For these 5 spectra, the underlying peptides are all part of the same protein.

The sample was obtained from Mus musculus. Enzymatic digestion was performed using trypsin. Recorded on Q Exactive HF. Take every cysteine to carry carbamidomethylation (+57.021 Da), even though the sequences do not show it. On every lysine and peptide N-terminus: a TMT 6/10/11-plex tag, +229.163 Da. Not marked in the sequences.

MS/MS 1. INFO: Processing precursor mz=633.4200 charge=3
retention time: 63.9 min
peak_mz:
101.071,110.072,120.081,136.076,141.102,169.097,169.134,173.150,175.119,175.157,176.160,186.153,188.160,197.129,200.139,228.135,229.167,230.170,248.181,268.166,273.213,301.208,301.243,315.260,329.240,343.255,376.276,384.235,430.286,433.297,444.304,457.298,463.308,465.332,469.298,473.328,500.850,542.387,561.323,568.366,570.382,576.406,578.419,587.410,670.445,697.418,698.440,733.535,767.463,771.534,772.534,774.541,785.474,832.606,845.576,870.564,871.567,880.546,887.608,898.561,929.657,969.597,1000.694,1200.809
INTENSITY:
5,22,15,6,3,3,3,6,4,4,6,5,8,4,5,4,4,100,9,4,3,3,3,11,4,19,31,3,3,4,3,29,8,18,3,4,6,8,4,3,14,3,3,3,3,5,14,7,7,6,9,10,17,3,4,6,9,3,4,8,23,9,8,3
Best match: LNIQSLAPVKK
Match confidence: 99%
Competing matches: -
Ion assignments:
376.276 → y1
733.535 → y2
832.606 → y3
929.657 → y4
465.332 → y4^2
1000.694 → y5
500.850 → y5^2
1200.809 → y7
343.255 → b1
457.298 → b2
570.382 → b3
698.440 → b4
785.474 → b5
898.561 → b6
969.597 → b7
767.463 → b5-H2O
880.546 → b6-H2O
315.260 → a1
542.387 → a3
670.445 → a4
870.564 → a6
141.102 → int. AP-CO
169.097 → int. AP
169.134 → int. PV-CO
197.129 → int. PV
200.139 → int. NI-CO
228.135 → int. NI
268.166 → int. APV
101.071 → imm. Q
230.170 → intact tag

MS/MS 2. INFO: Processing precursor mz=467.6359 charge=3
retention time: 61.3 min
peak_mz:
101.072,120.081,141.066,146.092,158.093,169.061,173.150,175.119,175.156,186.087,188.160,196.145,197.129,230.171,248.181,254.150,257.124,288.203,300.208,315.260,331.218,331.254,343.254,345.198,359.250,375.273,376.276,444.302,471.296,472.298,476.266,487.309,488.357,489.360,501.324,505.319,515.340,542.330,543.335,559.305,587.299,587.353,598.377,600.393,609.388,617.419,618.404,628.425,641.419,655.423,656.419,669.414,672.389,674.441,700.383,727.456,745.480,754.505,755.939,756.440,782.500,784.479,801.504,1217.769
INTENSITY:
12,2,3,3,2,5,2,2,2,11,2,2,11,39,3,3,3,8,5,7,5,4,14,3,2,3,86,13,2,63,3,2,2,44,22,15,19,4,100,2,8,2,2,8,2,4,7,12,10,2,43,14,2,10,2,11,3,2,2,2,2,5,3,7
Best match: LEAIAGQLK
Match confidence: 99%
Competing matches: -
Ion assignments:
376.276 → y1
489.360 → y2
617.419 → y3
674.441 → y4
745.480 → y5
343.254 → b1
472.298 → b2
543.335 → b3
656.419 → b4
727.456 → b5
784.479 → b6
359.250 → y1-NH3
600.393 → y3-NH3
315.260 → a1
444.302 → a2
515.340 → a3
628.425 → a4
158.093 → int. GQ-CO
186.087 → int. GQ
257.124 → int. AGQ
101.072 → imm. Q
230.171 → intact tag

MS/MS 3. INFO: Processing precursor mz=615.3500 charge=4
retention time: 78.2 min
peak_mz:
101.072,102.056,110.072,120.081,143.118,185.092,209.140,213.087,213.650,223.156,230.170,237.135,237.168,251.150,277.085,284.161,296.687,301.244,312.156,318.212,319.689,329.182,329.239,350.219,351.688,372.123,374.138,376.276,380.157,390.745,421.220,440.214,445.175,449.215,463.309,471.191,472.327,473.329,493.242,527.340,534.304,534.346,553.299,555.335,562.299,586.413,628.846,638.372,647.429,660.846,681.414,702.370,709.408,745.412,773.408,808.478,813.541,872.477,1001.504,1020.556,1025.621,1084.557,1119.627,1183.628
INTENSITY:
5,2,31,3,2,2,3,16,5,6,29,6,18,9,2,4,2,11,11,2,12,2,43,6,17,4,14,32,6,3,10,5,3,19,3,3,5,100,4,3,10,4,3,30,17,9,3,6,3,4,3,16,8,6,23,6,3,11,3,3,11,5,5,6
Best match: VPEM[Oxidation]AVPDVHLPDVQLPK
Match confidence: 99%
Competing matches: -
Ion assignments:
376.276 → y1
473.329 → y2
237.168 → y2^2
586.413 → y3
813.541 → y5
1025.621 → y7
329.239 → b1
555.335 → b3
702.370 → b4
773.408 → b5
872.477 → b6
1084.557 → b8
1183.628 → b9
660.846 → b10^2
638.372 → b4-CH4SO
709.408 → b5-CH4SO
808.478 → b6-CH4SO
1020.556 → b8-CH4SO
1119.627 → b9-CH4SO
301.244 → a1
527.340 → a3
745.412 → a5
185.092 → int. PD-CO
209.140 → int. VH-CO
213.087 → int. PD
223.156 → int. HL-CO
237.135 → int. VH
251.150 → int. HL
277.085 → int. EM[Oxidation]
312.156 → int. VPD
350.219 → int. VHL
374.138 → int. PEM[Oxidation]
440.214 → int. PDVQ
445.175 → int. PEM[Oxidation]A
449.215 → int. PDVH
553.299 → int. PDVQL
562.299 → int. PDVHL
101.072 → imm. Q
102.056 → imm. E
110.072 → imm. H
230.170 → intact tag

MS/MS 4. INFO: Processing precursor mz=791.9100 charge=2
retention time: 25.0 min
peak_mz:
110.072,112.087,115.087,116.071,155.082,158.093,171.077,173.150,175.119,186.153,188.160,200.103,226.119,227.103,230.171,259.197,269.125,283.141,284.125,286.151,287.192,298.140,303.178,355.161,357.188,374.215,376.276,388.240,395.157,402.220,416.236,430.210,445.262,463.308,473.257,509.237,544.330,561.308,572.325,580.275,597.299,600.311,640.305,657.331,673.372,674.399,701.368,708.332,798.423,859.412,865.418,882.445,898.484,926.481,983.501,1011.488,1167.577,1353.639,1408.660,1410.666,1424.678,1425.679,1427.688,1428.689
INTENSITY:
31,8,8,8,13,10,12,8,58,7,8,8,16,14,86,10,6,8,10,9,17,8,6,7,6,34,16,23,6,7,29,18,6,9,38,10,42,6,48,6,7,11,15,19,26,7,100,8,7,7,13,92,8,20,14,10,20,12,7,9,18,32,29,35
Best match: GEGVEPQGPEAQR
Match confidence: 99%
Competing matches: -
Ion assignments:
175.119 → y1
303.178 → y2
374.215 → y3
600.311 → y5
657.331 → y6
882.445 → y8
1011.488 → y9
1167.577 → y11
287.192 → b1
416.236 → b2
473.257 → b3
572.325 → b4
701.368 → b5
798.423 → b6
926.481 → b7
983.501 → b8
158.093 → y1-NH3
286.151 → y2-NH3
357.188 → y3-NH3
640.305 → y6-NH3
865.418 → y8-NH3
259.197 → a1
388.240 → a2
445.262 → a3
544.330 → a4
673.372 → a5
898.484 → a7
155.082 → int. GP
200.103 → int. AQ
226.119 → int. PQ
227.103 → int. EP
283.141 → int. PQG
284.125 → int. GPE
298.140 → int. PEA
355.161 → int. EPQ
509.237 → int. PQGPE
580.275 → int. PQGPEA
112.087 → imm. R-NH3
230.171 → intact tag

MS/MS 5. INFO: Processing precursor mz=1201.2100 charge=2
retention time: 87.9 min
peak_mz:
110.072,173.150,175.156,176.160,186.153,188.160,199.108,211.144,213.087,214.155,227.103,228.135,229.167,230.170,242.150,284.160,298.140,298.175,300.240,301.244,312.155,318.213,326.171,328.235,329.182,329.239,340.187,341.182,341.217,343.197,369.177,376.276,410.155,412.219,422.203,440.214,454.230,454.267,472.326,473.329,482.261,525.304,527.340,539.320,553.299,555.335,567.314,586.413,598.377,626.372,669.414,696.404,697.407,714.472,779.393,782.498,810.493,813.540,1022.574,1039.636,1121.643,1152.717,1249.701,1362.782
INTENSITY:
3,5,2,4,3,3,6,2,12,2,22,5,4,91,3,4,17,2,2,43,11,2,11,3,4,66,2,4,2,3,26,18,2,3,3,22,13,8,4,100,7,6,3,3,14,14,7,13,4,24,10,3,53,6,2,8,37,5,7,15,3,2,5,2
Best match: VPEAAIPDVQLPEVQLPK
Match confidence: 99%
Competing matches: -
Ion assignments:
376.276 → y1
473.329 → y2
586.413 → y3
714.472 → y4
813.540 → y5
1039.636 → y7
1152.717 → y8
329.239 → b1
555.335 → b3
626.372 → b4
697.407 → b5
810.493 → b6
1022.574 → b8
1121.643 → b9
1249.701 → b10
1362.782 → b11
301.244 → a1
527.340 → a3
598.377 → a4
669.414 → a5
782.498 → a6
199.108 → int. PE-CO
211.144 → int. IP
213.087 → int. PD
214.155 → int. QL-CO
227.103 → int. PE
228.135 → int. VQ
242.150 → int. QL
298.140 → int. PEA
312.155 → int. PDV
326.171 → int. IPD
340.187 → int. LPE
341.217 → int. VQL
369.177 → int. PEAA
440.214 → int. PDVQ
454.230 → int. PEVQ
482.261 → int. PEAAI
553.299 → int. PDVQL
567.314 → int. PEVQL
230.170 → intact tag

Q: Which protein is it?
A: Periaxin (Prx, O55103).

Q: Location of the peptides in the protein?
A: LNIQSLAPVKK (127-137), VPEAAIPDVQLPEVQLPK (456-473), VPEMAVPDVHLPDVQLPK (539-556), LEAIAGQLK (1033-1041), GEGVEPQGPEAQR (1192-1204).

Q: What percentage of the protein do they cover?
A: Of 1391 residues, they cover 69 (5%).